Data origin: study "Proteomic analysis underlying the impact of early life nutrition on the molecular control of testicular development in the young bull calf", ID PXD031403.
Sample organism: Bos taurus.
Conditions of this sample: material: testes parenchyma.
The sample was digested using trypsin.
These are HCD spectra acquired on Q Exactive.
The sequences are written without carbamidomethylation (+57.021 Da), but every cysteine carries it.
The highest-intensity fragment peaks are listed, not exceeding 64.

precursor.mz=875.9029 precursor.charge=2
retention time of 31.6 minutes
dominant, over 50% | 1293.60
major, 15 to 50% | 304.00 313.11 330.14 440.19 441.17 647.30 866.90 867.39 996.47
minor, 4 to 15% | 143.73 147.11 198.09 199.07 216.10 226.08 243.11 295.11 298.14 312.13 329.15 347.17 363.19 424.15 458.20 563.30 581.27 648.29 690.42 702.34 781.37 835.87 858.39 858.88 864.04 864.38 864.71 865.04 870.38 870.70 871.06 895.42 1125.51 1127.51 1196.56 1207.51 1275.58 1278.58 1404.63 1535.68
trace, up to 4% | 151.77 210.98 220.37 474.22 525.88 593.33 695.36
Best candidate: QSNQPAETNSMSLSEK (prob. 99%)
Elemental formula: C69H115N21O30S; Monoisotopic mass: 1749.7839 Da; Precursor mass error: +4.2 ppm; Intensity explained: 68%; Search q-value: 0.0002; Protein: Zinc finger C3HC-type containing 1 (ZC3HC1, Q3SZH2); Protein positions: 470-485; Taxon: Bos taurus
Assignments: 147.11 (y1) | 363.19 (y3) | 563.30 (y5) | 781.37 (y7) | 895.42 (y8) | 996.47 (y9) | 1125.51 (y10) | 1196.56 (y11) | 1293.60 (y12) | 647.30 (y12++) | 1535.68 (y14) | 216.10 (b2) | 330.14 (b3) | 458.20 (b4) | 1275.58 (y12-H2O) | 1404.63 (y13-NH3) | 702.34 (y13-H2O++) | 198.09 (b2-H2O) | 199.07 (b2-NH3) | 312.13 (b3-H2O) | 313.11 (b3-NH3) | 440.19 (b4-H2O) | 441.17 (b4-NH3) | 866.90 (parent-H2O++) | 867.39 (parent-NH3++) | 243.11 (int. NQ)